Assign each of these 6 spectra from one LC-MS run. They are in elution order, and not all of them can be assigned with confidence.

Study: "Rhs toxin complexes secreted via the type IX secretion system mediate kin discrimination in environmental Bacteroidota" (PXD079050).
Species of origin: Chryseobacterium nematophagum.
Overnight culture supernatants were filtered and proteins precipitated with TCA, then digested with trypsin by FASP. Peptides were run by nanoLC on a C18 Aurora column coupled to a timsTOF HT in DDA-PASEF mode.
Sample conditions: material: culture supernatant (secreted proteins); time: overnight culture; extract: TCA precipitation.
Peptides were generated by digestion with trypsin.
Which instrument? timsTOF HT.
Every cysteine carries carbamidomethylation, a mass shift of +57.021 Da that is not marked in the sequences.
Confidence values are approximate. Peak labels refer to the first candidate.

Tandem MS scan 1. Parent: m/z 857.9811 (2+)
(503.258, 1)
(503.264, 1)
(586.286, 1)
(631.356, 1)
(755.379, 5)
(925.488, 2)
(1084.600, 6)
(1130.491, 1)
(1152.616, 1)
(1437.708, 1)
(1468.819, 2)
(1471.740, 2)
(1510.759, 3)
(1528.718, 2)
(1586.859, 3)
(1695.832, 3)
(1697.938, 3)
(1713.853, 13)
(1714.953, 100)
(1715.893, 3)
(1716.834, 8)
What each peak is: p+ (1714.95), y9+ (1084.60), y13+ (1468.82), b5+ (503.26), b6+ (631.36)
Peptide call: FVANAKPEVVEVERK (uncertain)

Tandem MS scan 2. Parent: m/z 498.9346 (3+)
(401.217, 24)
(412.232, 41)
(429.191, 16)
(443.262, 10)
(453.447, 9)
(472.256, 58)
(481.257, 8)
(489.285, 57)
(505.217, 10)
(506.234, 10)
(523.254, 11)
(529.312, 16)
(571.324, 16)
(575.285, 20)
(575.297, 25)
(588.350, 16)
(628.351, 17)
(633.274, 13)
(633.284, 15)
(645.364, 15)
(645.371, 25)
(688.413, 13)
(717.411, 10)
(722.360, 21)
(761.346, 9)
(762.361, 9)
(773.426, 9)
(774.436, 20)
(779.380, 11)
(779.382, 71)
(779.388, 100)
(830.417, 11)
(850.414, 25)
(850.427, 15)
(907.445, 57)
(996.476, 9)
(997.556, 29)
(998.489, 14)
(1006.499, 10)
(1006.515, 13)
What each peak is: y6+ (779.38), b4-NH3+ (472.26), b4+ (489.29), y8+ (907.45), y3+ (412.23), y4+ (575.30), b6+ (645.37), y5+ (722.36), b6-NH3+ (628.35), b5+ (588.35), b5-NH3+ (571.32), internal YHQ (429.19), y7+ (850.43), y9+ (1006.52), b8+ (773.43), y6-NH3+ (762.36)
Peptide call: KVFNVGAGFYHQK (secure)
Share of listed intensity explained: 52%
Bonds covered: 7 of 12
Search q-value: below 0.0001

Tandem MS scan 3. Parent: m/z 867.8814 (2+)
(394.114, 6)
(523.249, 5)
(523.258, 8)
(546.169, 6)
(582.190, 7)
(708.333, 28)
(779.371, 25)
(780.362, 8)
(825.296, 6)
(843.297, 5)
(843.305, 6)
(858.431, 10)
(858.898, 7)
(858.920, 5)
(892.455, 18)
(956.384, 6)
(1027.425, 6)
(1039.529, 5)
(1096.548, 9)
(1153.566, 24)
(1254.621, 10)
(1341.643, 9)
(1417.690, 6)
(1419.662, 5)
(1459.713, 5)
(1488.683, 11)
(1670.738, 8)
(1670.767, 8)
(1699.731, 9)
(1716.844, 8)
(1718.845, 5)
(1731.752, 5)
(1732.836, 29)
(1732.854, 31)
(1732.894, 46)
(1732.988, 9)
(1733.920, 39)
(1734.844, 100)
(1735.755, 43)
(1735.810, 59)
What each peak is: y7+ (708.33), y8+ (779.37), y12+ (1153.57), y9+ (892.46), y15+ (1488.68), y13+ (1254.62), y11+ (1096.55), y14+ (1341.64), y5+ (523.26), b5+ (582.19), b3+ (394.11), b8-H2O+ (825.30), b8+ (843.31), b9+ (956.38), b10+ (1027.43), y10+ (1039.53)
Peptide call: MDM(ox)STGGFLAGQMGSTK (favoured); or M(ox)DMSTGGFLAGQMGSTK (outside chance)
Organism: Chryseobacterium nematophagum

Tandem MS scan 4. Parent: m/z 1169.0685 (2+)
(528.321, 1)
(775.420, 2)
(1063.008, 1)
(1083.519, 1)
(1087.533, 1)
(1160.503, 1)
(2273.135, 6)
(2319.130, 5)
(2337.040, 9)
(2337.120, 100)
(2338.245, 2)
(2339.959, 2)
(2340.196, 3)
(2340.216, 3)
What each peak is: p+ (2337.12), y6+ (775.42)
Peptide call: INTNLEGEM(ox)LNSMVHLYQSK (outside chance); or INTNLEGEMLNSM(ox)VHLYQSK (outside chance)

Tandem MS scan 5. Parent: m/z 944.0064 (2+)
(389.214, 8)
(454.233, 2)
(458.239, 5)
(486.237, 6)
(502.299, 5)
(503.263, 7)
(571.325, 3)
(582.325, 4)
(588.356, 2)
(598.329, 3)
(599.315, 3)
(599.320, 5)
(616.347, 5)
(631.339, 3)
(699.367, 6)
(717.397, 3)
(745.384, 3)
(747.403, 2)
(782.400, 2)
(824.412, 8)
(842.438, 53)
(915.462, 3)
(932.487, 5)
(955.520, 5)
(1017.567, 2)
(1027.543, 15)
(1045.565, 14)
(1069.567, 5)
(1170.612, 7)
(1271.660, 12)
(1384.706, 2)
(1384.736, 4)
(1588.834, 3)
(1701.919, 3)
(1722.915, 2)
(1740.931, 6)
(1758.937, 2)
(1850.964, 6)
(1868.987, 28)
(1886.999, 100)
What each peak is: p+ (1887.00), y7+ (842.44), b10+ (1045.57), y11+ (1271.66), y3+ (389.21), b5+ (503.26), y10+ (1170.61), b16+ (1740.93), b5-NH3+ (486.24), b6-NH3+ (599.32), b6+ (616.35), b9+ (932.49), y4+ (502.30), y8+ (955.52), y9+ (1069.57), y12+ (1384.74), internal PNELK (582.33), b6-H2O+ (598.33), b9-NH3+ (915.46), b7+ (717.40), y5+ (631.34), y15+ (1701.92), y14+ (1588.83), y6+ (745.38), internal IPNE (454.23), b16-H2O+ (1722.92), a10+ (1017.57), y16+ (1758.94)
Peptide call: QGIGFITTNIPNELKNQ (secure)
Share of listed intensity explained: 77%
Bonds covered: 14 of 16
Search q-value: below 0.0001

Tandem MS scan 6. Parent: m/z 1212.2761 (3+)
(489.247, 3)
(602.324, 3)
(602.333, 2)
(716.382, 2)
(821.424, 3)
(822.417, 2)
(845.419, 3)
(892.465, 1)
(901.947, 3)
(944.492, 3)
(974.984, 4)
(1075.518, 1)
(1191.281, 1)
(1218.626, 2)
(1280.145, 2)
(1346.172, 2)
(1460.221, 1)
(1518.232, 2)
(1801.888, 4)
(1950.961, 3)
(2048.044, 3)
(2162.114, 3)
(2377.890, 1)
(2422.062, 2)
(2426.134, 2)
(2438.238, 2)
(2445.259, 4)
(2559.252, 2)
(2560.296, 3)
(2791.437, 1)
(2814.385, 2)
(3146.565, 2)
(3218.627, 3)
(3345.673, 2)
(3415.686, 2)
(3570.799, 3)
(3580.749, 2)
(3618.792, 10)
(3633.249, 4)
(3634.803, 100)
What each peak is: p+ (3634.80), y18++ (974.98), y23+ (2445.26), y17+ (1801.89), b5+ (489.25), y19+ (2048.04), y24+ (2560.30), b8+ (845.42), y7+ (821.42), b9+ (944.49), b6+ (602.33), y29+ (3146.57), b27+ (2814.39), b7+ (716.38), y31+ (3345.67), y25++ (1346.17), b10+ (1075.52), y27++ (1460.22), y8+ (892.47)
Peptide call: AFAQAINEVMDGNIIVFPHTTDASSIAPM(ox)LAVM(ox)K (probable)
Share of listed intensity explained: 71%
Bonds covered: 13 of 33
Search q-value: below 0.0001
Organism: Chryseobacterium nematophagum